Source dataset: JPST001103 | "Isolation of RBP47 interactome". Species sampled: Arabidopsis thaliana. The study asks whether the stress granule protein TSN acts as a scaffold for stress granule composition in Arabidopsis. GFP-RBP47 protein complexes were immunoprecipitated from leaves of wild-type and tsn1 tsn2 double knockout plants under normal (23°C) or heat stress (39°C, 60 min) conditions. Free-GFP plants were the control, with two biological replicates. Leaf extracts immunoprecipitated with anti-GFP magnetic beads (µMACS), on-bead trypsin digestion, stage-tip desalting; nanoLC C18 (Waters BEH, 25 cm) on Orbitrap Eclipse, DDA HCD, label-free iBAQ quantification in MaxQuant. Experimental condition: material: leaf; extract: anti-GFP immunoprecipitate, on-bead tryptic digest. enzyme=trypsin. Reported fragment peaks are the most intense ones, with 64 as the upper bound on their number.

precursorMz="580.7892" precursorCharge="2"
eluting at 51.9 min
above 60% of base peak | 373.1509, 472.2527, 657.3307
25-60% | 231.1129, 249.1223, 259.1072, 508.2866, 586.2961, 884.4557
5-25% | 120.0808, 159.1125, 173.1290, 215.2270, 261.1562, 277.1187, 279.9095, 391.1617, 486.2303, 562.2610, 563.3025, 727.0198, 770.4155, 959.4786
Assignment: EFNLANPNNK (confidence 99%)
PTMs: none; Formula: C50H77N15O17; Calculated mass: 1159.5622 Da; Precursor mass error: +1.4 ppm; Backbone bonds with an ion: 6 of 9; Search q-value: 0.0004; Observed mass: 1159.564 Da; Stretches of unproven order: E1-F2, P7-N8, N9-K10
Fragment ions: y2 +NK (261.1562); y4 +PN (472.2527); y5 +N (586.2961); y6 +A (657.3307); y7 +L (770.4155); y8 +N (884.4557); b2 +EF (277.1187); b3 +N (391.1617); b2-H2O (259.1072); b3-H2O (373.1509); b4-H2O (486.2303); a2 (249.1223); Imm-F (120.0808)